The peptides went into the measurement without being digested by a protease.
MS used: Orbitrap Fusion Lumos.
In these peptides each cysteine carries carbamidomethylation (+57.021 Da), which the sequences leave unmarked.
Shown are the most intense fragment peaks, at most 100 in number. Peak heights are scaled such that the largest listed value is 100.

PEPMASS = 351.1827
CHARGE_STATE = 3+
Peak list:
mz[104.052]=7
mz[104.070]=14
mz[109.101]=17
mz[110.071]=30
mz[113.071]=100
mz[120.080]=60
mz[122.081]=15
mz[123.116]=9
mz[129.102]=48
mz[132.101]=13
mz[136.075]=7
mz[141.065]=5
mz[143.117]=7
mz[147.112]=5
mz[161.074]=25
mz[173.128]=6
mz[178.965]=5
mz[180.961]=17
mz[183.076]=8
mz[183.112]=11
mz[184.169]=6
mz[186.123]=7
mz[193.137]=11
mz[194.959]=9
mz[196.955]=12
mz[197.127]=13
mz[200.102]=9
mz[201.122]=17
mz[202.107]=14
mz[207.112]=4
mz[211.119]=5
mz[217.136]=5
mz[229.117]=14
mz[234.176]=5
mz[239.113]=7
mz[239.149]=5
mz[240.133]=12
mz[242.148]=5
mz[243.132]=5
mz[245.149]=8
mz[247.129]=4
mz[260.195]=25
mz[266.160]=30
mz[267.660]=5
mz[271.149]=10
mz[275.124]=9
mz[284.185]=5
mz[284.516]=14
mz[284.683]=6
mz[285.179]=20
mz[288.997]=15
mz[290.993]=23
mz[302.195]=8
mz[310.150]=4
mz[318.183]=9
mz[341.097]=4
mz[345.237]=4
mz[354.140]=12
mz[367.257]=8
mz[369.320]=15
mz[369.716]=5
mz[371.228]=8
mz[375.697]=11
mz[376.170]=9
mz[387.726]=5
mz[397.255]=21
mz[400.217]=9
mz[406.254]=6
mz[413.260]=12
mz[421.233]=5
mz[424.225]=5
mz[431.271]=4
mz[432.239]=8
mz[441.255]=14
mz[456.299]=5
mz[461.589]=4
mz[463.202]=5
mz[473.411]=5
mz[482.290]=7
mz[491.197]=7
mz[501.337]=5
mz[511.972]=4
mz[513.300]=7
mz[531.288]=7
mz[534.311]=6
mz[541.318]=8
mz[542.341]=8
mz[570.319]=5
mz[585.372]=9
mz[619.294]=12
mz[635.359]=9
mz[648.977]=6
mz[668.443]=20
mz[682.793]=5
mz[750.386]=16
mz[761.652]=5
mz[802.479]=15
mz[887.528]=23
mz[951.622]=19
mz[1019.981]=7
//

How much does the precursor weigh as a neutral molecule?
Result 1050.526 Da; calc: (m/z − 1.00728) × 3.

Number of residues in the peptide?
Length: 9 residues.

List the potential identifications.
* GMLDTHHKL [0.99]

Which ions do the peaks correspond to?
132.101 [y1] | 260.195 [y2] | 397.255 [y3] | 534.311 [y4] | 267.660 [y4++] | 635.359 [y5] | 318.183 [y5++] | 750.386 [y6] | 375.697 [y6++] | 432.239 [y7++] | 161.074 [a2] | 104.052 [M immonium] | 110.071 [H immonium]

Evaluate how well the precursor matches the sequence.
Compared with the calculated m/z (351.1833), the error amounts to -1.7 ppm.

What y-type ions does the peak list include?
y1, y2, y3, y4, y5, y6 and y7.

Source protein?
Eukaryotic translation initiation factor 5 (EIF5, P55010, Homo sapiens), residues 129 to 137.

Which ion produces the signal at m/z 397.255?
Identity of m/z 397.255: y3 - the last 3 residues (HKL), charge 1+.